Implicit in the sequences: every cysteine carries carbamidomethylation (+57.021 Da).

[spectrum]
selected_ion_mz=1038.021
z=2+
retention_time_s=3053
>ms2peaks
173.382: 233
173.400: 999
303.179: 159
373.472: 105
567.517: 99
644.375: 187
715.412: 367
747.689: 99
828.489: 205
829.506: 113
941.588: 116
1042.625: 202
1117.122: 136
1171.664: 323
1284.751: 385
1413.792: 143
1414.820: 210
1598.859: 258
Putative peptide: MDTEGGAELETLIALLDQR
Confidence: confident, 99%
Could also be: none found
PTMs: none
Elemental formula: C87H147N23O33S
Intensity explained: 54%
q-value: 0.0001
Protein match: ATP-dependent zinc metalloprotease FtsH (ftsH2, A0A0D8FQF6)
Species: Ferrimicrobium acidiphilum
Neutral mass: 2074.027 Da
Peak identities: 303.179 [y(2)], 644.375 [y(5)], 715.412 [y(6)], 828.489 [y(7)], 941.588 [y(8)], 1042.625 [y(9)], 1171.664 [y(10)], 1284.751 [y(11)], 1413.792 [y(12)], 1598.859 [y(15)]

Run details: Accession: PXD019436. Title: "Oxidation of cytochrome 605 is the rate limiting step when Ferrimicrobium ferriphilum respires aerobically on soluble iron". The sample is from Ferrimicrobium acidiphilum DSM 19497. The sample: run type: fraction series; strain: DSM 19497; material: cells; fraction: basic reverse phase fraction 11. Protease for the digest: trypsin. Spectra were acquired by HCD fragmentation; the instrument was Orbitrap Fusion.